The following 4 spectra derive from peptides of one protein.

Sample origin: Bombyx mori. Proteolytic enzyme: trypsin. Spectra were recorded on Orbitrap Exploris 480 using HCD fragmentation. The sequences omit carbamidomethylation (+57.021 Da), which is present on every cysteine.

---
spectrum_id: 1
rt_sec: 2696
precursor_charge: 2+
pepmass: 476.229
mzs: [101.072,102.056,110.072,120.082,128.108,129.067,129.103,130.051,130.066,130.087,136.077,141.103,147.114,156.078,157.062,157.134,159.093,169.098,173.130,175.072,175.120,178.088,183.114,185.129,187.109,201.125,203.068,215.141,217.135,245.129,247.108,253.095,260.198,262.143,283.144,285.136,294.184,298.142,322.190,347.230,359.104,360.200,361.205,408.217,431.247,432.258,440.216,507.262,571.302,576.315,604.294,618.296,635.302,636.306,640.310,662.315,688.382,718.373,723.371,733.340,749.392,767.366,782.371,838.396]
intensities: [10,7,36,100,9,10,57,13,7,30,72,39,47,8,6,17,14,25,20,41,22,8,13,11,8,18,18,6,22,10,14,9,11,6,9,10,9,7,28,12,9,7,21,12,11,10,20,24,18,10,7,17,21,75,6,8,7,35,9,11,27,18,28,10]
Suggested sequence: DSIECSLK - 0.99
Peak assignments: 636.306 [y5], 129.103 [y1-H2O], 147.114 [y1], 175.072 [a2], 130.087 [y1-NH3], 749.392 [y6], 507.262 [y4], 203.068 [b2], 618.296 [y5-H2O], 347.230 [y3], 260.198 [y2], 245.129 [y4-H2O²⁺], 298.142 [b3-H2O], 102.056 [immonium E]

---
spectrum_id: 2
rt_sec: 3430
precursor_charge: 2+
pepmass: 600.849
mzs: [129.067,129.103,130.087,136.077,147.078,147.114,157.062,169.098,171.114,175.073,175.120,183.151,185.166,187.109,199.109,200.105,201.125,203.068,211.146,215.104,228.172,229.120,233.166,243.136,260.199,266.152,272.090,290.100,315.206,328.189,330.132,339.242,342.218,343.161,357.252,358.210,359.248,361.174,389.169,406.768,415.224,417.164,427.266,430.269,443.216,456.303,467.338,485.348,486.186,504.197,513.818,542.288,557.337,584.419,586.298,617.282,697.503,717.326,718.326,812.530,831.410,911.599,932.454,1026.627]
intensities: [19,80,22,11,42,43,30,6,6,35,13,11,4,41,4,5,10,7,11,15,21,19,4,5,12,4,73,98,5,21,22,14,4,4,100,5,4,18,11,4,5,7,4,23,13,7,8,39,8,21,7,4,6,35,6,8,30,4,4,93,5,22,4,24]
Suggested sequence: SSDVDIVKPLK - 0.99
Peak assignments: 357.252 [y3], 290.100 [b3], 812.530 [y7], 129.103 [y1-H2O], 272.090 [b3-H2O], 147.114 [y1], 147.078 [a2], 187.109 [internal DV-CO], 485.348 [y4], 584.419 [y5], 175.073 [b2], 157.062 [b2-H2O], 697.503 [y6], 1026.627 [y9], 130.087 [y1-NH3], 911.599 [y8], 330.132 [internal DVD], 504.197 [b5], 328.189 [internal VDI], 228.172 [internal VK], 229.120 [internal DI], 361.174 [a4], 215.104 [internal DV], 339.242 [y3-H2O], 443.216 [internal DVDI], 260.199 [y2], 183.151 [internal PL-CO], 211.146 [internal PL], 389.169 [b4], 201.125 [internal DI-CO], 617.282 [b6], 467.338 [y4-H2O], 486.186 [b5-H2O], 203.068 [internal SD], 456.303 [y8²⁺], 417.164 [internal SDVD], 513.818 [y9²⁺], 557.337 [y10²⁺], 406.768 [y7²⁺]

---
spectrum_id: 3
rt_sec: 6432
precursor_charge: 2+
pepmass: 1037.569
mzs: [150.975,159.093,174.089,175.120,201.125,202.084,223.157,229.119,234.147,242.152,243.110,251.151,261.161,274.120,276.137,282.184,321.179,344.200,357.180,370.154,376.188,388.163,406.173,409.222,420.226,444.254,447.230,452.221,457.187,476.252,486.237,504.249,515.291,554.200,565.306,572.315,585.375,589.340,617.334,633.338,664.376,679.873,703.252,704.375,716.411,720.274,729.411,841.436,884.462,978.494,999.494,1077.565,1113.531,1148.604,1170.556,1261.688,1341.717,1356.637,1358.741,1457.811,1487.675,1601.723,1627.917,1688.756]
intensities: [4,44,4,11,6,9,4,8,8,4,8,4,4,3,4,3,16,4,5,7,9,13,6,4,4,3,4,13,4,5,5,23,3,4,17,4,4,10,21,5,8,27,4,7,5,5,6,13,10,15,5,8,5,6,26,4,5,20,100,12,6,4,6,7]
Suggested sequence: DLFAGLVPLAVHHAAAASSAR - 0.99
Peak assignments: 1358.741 [y14], 679.873 [y14²⁺], 504.249 [b5], 617.334 [b6], 978.494 [y10], 841.436 [y9], 1457.811 [y15], 175.120 [y1], 589.340 [a6], 376.188 [b3], 1077.565 [y11], 229.119 [b2], 704.375 [y8], 1148.604 [y12], 201.125 [a2], 1627.917 [y17], 729.411 [y15²⁺], 1341.717 [y14-NH3], 486.237 [b5-H2O], 476.252 [a5], 716.411 [b7], 633.338 [y7], 420.226 [y4], 242.152 [internal AGL], 261.161 [internal LF], 447.230 [b4], 1261.688 [y13], 276.137 [internal FAG], 282.184 [internal PLA]

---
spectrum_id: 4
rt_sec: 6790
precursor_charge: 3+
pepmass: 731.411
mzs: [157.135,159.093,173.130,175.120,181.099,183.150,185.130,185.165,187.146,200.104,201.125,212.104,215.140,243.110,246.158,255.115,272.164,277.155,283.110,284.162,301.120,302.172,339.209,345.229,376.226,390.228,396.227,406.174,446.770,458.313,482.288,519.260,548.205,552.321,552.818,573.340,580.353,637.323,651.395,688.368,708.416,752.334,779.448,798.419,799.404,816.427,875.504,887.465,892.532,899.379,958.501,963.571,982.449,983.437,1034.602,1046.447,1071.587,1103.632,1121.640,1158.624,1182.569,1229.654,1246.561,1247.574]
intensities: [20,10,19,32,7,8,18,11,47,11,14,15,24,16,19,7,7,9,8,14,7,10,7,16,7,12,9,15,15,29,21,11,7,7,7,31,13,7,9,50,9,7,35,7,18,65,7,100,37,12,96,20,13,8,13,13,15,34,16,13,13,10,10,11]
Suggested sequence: ALGPLQAQLAASLAAQDDLVAR - 0.99
Peak assignments: 887.465 [y8], 958.501 [y9], 816.427 [y7], 688.368 [y6], 892.532 [b9], 779.448 [b8], 1103.632 [b12-H2O], 175.120 [y1], 573.340 [y5], 458.313 [y4], 157.135 [a2], 963.571 [b10], 246.158 [y2], 173.130 [internal SL-CO], 185.130 [b2], 799.404 [y7-NH3], 1121.640 [b12], 345.229 [y3], 1071.587 [y10], 201.125 [internal SL], 1158.624 [y11], 1034.602 [b11], 580.353 [b6], 200.104 [internal QA], 1229.654 [y12], 396.227 [internal GPLQ], 339.209 [b4], 798.419 [y7-H2O], 875.504 [b9-NH3], 272.164 [internal ASL]

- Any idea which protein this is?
  BRO1 domain-containing protein (A0A8R1WH06).

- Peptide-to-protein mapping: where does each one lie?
  SSDVDIVKPLK (12-22), DLFAGLVPLAVHHAAAASSAR (350-370), DSIECSLK (564-571), ALGPLQAQLAASLAAQDDLVAR (604-625).

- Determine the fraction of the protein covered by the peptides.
  Coverage = 62/825 residues = 8%.